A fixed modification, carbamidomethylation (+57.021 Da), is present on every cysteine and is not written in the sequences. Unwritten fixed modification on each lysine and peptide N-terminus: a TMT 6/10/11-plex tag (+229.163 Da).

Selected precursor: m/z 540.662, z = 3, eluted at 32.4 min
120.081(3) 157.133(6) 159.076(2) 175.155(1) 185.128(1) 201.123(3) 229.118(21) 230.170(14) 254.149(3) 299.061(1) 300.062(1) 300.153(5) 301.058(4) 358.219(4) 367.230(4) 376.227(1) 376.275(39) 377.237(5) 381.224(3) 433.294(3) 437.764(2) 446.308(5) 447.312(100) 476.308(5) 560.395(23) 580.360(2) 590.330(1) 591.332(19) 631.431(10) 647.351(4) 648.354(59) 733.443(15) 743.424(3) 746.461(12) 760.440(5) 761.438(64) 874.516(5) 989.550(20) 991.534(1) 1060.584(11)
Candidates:
* FVN(+0.98)GILDAIAK [very strong]
Mods: deamidation on N3; Theoretical neutral mass: 1618.9700 Da; Matched intensity: 90%; Bonds covered: 10 of 10; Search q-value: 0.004; Protein: Transcription antitermination protein NusB (nusB, A0A222EX52); Species: Qipengyuania flava; Measured neutral mass: 1618.964 Da
Peak annotations:
376.275	y_1
447.312	y_2
560.395	y_3
631.431	y_4
746.461	y_5
377.237	b_1
476.308	b_2
591.332	b_3
648.354	b_4
761.438	b_5
874.516	b_6
989.550	b_7
1060.584	b_8
743.424	b_5-H2O
733.443	a_5
157.133	int(AI-CO)
185.128	int(AI)
201.123	int(LD-CO)
229.118	int(LD)
300.153	int(LDA)
120.081	immonium F
230.170	intact tag

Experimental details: The sample was sourced from Qipengyuania flava. Experimental condition: strain: 21-3; genome: CP032228; material: cells; genotype: wild type; medium: 2216E marine broth in artificial seawater. Digestion of the proteins employed trypsin. Peptides were fragmented with HCD and the spectra were recorded on Q Exactive Plus.